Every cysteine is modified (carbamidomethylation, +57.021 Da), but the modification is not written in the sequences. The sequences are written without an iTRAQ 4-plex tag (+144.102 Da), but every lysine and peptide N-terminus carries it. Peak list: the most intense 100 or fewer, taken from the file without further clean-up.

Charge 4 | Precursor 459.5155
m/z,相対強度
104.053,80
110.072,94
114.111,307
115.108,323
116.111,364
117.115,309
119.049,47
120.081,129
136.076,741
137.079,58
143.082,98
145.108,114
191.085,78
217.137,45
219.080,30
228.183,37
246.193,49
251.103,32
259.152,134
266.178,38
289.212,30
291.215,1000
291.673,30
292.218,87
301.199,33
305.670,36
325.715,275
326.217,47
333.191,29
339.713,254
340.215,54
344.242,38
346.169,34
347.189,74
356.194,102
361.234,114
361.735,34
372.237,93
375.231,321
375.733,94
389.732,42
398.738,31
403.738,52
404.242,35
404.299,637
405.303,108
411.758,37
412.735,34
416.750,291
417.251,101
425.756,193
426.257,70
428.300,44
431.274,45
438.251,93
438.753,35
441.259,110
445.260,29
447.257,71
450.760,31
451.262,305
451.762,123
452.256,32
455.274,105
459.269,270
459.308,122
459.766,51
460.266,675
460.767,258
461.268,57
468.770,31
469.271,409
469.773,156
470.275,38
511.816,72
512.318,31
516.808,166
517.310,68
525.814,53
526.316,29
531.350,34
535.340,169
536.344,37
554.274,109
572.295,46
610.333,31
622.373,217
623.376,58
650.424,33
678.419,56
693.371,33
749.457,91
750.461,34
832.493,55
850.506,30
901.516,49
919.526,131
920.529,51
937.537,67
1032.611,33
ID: KNFATSLYSMIK [0.99]
Formula: C76[13C]9H139N18[15N]3O21S
Theoretical neutral mass: 1834.0388 Da
Bond coverage: 10 of 11
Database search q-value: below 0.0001
Protein's organism: Mus musculus
Order taken from the database: K1-N2
Fragment annotation: y1 291.215, y2 404.299, y3 535.340, y4 622.373, b2 531.350, b2^2 266.178, b3 678.419, b3^2 339.713, b4 749.457, b4^2 375.231, b5 850.506, b5^2 425.756, b6 937.537, b6^2 469.271, b7^2 525.814, b5-H2O 832.493, b5-H2O^2 416.750, b6-H2O 919.526, b7-H2O 1032.611, b7-H2O^2 516.808, a3 650.424, int SM-CO 191.085, int SM 219.080, int YS 251.103, imm M 104.053, imm F 120.081, imm Y 136.076, intact tag 145.108, tag reporter 114.111, tag reporter 115.108, tag reporter 116.111, tag reporter 117.115, imm Y M+1 137.079, y1 M+1 292.218, b3^2 M+1 340.215, b4^2 M+1 375.733, y2 M+1 405.303, b5-H2O^2 M+1 417.251, b5^2 M+1 426.257, b6^2 M+1 469.773, b6^2 M+2 470.275, b7-H2O^2 M+1 517.310, b7^2 M+1 526.316, y3 M+1 536.344, y4 M+1 623.376, b4 M+1 750.461, b6-H2O M+1 920.529

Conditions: Material from Mus musculus was analysed. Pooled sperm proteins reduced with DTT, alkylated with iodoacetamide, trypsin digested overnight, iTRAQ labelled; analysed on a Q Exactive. Sample conditions: material: sperm; itraq mix: Cmtm4 knockout and wild type. The proteins were cleaved with trypsin. Recorded on Q Exactive.